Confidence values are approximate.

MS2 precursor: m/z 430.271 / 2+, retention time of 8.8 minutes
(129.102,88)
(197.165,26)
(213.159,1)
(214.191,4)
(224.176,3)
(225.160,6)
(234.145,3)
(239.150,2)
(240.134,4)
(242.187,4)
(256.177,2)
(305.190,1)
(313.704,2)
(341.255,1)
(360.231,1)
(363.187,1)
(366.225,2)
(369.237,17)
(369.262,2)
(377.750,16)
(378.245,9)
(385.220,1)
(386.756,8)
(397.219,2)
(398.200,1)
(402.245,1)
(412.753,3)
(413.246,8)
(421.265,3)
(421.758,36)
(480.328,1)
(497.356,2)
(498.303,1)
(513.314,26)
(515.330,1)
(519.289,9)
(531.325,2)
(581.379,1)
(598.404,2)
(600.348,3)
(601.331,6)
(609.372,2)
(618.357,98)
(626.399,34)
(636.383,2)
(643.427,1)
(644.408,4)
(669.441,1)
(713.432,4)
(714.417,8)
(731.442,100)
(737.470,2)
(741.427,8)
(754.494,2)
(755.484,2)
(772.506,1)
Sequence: KIVREKS
Match probability: 50%
Next best: KLVREKS [50%]
Measured neutral mass: 858.527 Da
Fragment annotation, assuming the first: 731.442 is y6; 618.357 is y5; 421.758 is precursor-17^2; 626.399 is b5; 513.314 is VREK internal; 369.237 is b6-17^2; 377.750 is b6^2; 519.289 is y4; 714.417 is y6-17; 601.331 is y5-17; 225.160 is b2-17; 214.191 is a2; 713.432 is y6-18; 242.187 is b2; 234.145 is y2; 600.348 is y5-18; 421.265 is precursor-18^2; 224.176 is b2-18; 609.372 is b5-17; 366.225 is y6^2; 369.262 is IVR internal; 754.494 is b6; 497.356 is b4; 598.404 is a5; 256.177 is VR internal; 737.470 is b6-17; 313.704 is b5^2; 385.220 is VRE internal; 305.190 is b5-17^2; 480.328 is b4-17; 213.159 is IV internal; 341.255 is b3; 498.303 is IVRE internal; 363.187 is y3

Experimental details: Species of origin: Trichoplusia ni. Sample conditions: strain: High Five cells; material: purified recombinant human UBR4/KCMF1/CALM1 complex with copurified insect proteins; extract: HisTrap affinity and size-exclusion purification. Peptides were generated by digestion with Asp-N. Fragmentation by HCD; spectra measured on Orbitrap Exploris 480.